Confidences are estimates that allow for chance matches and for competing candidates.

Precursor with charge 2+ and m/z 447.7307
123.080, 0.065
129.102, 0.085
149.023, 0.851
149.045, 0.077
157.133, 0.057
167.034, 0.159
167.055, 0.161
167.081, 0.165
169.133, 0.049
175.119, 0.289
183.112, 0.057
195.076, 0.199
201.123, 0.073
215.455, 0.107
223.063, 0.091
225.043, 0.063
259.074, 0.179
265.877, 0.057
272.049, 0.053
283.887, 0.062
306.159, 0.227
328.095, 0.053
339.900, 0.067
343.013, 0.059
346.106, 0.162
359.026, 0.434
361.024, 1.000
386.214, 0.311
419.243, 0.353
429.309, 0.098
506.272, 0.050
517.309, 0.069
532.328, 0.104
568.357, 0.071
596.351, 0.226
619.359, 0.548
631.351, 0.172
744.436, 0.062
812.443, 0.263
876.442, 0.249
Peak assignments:
  175.119 y(1)
  306.159 y(2)
  419.243 y(3)
  532.328 y(4)
  619.359 y(5)
  259.074 b(2)-NH3
  346.106 b(3)-NH3
Peptide: QM(ox)SLLMR 99%
Calculated monoisotopic mass: 893.4463 Da
Error: +0.6 ppm
Backbone bonds with an ion: 5 of 6
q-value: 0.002
Order not fixed by the main ion series: Q1-M2

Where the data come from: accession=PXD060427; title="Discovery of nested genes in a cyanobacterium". Organism: Synechocystis sp. PCC 6803. Experimental condition: strain: PCC 6803 wild type; material: cells; genotype: wild type carrying rhamnose-inducible FLAG-tagged protein plasmid; medium: CD medium, high-density cultivation; time: 24 h after rhamnose induction; extract: anti-FLAG co-immunoprecipitation eluate. The proteins had been digested by trypsin. The spectra were recorded on Q Exactive HF. Fragment peaks have been charge-reduced to 1+ wherever their charge could be determined.